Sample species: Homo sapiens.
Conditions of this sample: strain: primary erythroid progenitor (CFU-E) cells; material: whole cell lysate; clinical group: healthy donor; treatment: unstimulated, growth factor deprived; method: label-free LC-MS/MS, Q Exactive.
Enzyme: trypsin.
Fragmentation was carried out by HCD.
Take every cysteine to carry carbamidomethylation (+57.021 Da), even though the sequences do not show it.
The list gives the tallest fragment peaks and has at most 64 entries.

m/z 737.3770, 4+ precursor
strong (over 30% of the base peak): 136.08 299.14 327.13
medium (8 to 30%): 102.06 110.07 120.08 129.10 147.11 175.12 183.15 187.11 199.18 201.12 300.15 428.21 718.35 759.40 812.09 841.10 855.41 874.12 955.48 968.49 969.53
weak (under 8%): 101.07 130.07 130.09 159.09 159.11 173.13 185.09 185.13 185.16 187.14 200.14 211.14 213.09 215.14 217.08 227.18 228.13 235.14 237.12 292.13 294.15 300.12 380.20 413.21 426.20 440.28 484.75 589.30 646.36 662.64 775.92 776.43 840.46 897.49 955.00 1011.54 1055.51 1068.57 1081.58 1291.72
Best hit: YYVSPSDLLDDKTASPIILHENNVSR, probability 99%
Calculated mass: 2945.4771 Da | From protein: Mediator of RNA polymerase II transcription subunit 1 (MED1, Q15648) | Residues: 224-249 | Organism: Homo sapiens | Neutral mass: 2945.479 Da | Order not shown by the fragments: P5-L8, D11-K12, T13-S15, P16-I17, N22-S25
Labelled peaks:
imm(E): 102.06
imm(H): 110.07
imm(Y): 136.08
internal VS-CO: 159.11
y1: 175.12
internal PI-CO: 183.15
internal SP: 185.09
internal VS: 187.11
internal LL-CO: 199.18
internal PI: 211.14
internal LL: 227.18
a2: 299.14
internal PSD: 300.12
b2: 327.13
internal PSDL: 413.21
b3: 426.20
y7²⁺: 428.21
y8²⁺: 484.75
y5: 589.30
y11²⁺: 646.36
y6: 718.35
y14²⁺: 775.92
y14²⁺ iso1: 776.43
y22³⁺: 812.09
y23³⁺: 841.10
y7: 855.41
y24³⁺: 874.12
y16²⁺: 897.49
y17²⁺: 955.00
y8: 968.49
y18²⁺: 1011.54
y9: 1081.58
y11: 1291.72